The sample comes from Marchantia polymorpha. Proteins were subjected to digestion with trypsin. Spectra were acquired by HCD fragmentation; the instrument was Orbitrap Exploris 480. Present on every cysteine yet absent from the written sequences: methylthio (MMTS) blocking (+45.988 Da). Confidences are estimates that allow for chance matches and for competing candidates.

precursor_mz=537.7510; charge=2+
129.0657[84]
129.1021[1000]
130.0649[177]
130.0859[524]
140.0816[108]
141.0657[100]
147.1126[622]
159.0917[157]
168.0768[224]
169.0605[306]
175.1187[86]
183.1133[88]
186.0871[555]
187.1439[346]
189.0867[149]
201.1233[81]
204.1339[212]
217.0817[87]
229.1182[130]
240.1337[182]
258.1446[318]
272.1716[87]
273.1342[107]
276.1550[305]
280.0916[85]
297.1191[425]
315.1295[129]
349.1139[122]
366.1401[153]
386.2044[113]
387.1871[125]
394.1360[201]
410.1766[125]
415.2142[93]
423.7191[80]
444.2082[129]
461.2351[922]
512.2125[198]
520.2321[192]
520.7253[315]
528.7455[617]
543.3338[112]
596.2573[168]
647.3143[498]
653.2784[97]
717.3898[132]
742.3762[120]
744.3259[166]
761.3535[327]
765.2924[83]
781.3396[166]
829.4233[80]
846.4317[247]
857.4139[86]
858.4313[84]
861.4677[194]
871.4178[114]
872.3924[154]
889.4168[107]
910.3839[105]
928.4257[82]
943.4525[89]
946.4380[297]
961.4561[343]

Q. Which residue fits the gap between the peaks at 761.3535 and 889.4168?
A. The gap equals 128.0633 and corresponds to glutamine (Q), which has a residue mass of 128.0586.

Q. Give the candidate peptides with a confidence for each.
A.
* QGQNWGQEK (prob. 99%)

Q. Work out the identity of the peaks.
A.
m/z 129.1021: y1-H2O
m/z 130.0859: y1-NH3
m/z 147.1126: y1
m/z 159.0917: W immonium
m/z 168.0768: b2-H2O
m/z 169.0605: b2-NH3
m/z 186.0871: b2
m/z 258.1446: y2-H2O
m/z 276.1550: y2
m/z 297.1191: b3-NH3
m/z 315.1295: int. GQE
m/z 386.2044: y3-H2O
m/z 387.1871: y3-NH3
m/z 410.1766: b4-H2O
m/z 444.2082: y4-NH3
m/z 461.2351: y4
m/z 528.7455: parent-H2O^2
m/z 596.2573: b5-H2O
m/z 647.3143: y5
m/z 653.2784: b6-H2O
m/z 744.3259: y6-NH3
m/z 761.3535: y6
m/z 781.3396: b7-H2O
m/z 872.3924: y7-NH3
m/z 889.4168: y7
m/z 910.3839: b8-H2O
m/z 928.4257: y8-H2O
m/z 946.4380: y8

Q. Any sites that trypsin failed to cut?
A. Zero.

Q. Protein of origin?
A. Uncharacterized protein (AXG93_3218s1090, A0A176WH35), residues 555 to 563; number of other genes with the same peptide: 1.